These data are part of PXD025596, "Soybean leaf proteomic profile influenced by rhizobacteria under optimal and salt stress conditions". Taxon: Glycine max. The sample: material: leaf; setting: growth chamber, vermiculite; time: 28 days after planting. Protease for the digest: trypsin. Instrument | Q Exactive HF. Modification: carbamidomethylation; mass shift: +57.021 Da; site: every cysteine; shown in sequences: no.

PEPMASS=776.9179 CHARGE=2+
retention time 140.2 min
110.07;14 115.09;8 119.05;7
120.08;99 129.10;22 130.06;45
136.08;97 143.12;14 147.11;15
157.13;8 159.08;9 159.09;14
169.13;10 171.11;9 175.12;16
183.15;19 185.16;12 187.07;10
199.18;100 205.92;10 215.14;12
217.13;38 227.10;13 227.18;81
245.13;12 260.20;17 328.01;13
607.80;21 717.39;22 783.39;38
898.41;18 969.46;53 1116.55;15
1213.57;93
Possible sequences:
  LILPFADQFWFR (high)
Modified residues: none
Elemental formula: C79H109N17O16
Mass error: -1.7 ppm
Share of listed intensity explained: 61%
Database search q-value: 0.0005
Observed mass: 1551.821 Da
Peaks accounted for: 120.08 imm F; 159.08 internal AD-CO; 159.09 imm W; 175.12 y1; 187.07 internal AD; 199.18 a2; 217.13 internal PF-CO; 227.18 b2; 245.13 internal PF; 783.39 y5; 898.41 y6; 969.46 y7; 1116.55 y8; 1213.57 y9